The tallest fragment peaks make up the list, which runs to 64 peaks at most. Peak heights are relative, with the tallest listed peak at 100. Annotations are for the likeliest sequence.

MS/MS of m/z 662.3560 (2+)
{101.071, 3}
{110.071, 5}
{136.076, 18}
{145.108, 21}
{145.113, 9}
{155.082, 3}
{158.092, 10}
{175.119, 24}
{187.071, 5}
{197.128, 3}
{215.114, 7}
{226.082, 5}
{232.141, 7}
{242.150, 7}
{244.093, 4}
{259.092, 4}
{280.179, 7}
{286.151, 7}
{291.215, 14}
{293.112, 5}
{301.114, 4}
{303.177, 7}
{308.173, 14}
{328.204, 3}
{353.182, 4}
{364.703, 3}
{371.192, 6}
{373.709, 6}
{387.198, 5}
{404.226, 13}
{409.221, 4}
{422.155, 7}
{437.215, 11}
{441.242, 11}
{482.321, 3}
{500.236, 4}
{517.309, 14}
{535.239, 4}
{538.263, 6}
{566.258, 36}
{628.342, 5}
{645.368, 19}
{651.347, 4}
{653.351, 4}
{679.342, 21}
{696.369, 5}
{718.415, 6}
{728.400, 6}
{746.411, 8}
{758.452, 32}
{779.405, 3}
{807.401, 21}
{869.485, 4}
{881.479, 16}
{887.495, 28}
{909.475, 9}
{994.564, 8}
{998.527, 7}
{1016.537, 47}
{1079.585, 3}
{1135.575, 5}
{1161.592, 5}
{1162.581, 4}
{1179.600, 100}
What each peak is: y(9)+ at 1016.537, b(3)+ at 566.258, y(7)+ at 758.452, y(8)+ at 887.495, y(1)+ at 175.119, b(4)+ at 679.342, whole tag at 145.108, b(5)+ at 807.401, y(6)+ at 645.368, Y immonium at 136.076, b(1)+ at 308.173, y(5)+ at 517.309, y(4)+ at 404.226, b(2)+ at 437.215, y(1)-NH3+ at 158.092, int(LQ) at 242.150, y(3)-NH3+ at 286.151, y(2)+ at 232.141, y(2)-NH3+ at 215.114, y(3)+ at 303.177, y(9)-H2O+ at 998.527, a(1)+ at 280.179, int(ELQ) at 371.192, a(3)+ at 538.263, y(6)-NH3+ at 628.342, y(4)-NH3+ at 387.198, a(2)+ at 409.221, parent-H2O++ at 653.351, a(4)+ at 651.347, int(EE) at 259.092, y(8)-H2O+ at 869.485, int(EELQ) at 500.236, int(ELQ-H2O) at 353.182, a(5)+ at 779.405, Q immonium at 101.071
Candidate peptides:
#1 (itraq4)-YEELQITAGR (firm)
PTMs: an iTRAQ 4-plex tag on the N-terminus
Precursor mass error: +1.7 ppm
Matched intensity: 62%
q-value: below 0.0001
Residues the ladder does not order: none

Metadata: Sample origin: Mus musculus. The sample: material: sperm; itraq mix: Cmtm4 knockout and wild type. The protein sample was treated with trypsin for digestion. Data acquired on Q Exactive.